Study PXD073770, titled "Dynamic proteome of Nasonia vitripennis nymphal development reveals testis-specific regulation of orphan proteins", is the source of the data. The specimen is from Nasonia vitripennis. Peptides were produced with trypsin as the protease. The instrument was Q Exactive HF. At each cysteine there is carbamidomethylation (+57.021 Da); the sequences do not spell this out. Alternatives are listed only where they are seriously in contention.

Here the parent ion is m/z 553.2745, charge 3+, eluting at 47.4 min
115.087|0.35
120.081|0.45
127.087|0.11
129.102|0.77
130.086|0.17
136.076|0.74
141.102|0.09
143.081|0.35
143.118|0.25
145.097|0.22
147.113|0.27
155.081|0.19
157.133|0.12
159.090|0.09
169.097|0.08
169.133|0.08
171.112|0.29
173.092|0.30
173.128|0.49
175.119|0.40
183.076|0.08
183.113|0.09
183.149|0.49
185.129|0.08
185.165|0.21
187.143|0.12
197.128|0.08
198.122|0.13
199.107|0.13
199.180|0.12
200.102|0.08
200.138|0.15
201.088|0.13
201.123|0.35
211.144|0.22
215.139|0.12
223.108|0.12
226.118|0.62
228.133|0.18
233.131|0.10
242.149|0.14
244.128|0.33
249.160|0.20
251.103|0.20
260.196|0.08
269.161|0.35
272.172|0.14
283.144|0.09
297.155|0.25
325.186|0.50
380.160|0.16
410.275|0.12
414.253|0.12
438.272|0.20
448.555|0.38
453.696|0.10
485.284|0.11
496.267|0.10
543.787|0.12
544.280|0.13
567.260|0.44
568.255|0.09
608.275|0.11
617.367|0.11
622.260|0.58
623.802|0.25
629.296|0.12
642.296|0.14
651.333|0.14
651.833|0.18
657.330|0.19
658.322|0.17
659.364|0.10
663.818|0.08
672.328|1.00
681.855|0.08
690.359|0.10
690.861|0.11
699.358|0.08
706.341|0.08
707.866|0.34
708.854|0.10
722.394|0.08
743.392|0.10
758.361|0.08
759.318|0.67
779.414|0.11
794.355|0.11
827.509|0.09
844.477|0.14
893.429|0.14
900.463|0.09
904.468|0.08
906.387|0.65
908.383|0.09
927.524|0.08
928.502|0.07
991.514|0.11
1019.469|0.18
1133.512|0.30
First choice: AATAPINIFHGTCER
Chance of being right: 99%
Elemental formula: C71H112N22O22S
Monoisotopic mass: 1656.8042 Da
Precursor error: -1.5 ppm
Bonds covered: 10 of 14
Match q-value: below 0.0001
Precursor neutral mass: 1656.802 Da
Stretches of unproven order: G11-E14
Ion assignments: a_2 115.087 | Imm-F 120.081 | b_2 143.081 | y_1 175.119 | b_3-H2O 226.118 | b_3 244.128 | b_4-H2O 297.155 | PIN internal 325.186 | y_6 2+ 380.160 | PINI internal 438.272 | y_7 2+ 453.696 | y_9 2+ 567.260 | y_5 622.260 | y_10 2+ 623.802 | y_11-NH3 2+ 663.818 | y_11 2+ 672.328 | PINIFH internal 722.394 | y_6 759.318 | y_7 906.387 | y_8 1019.469 | y_9 1133.512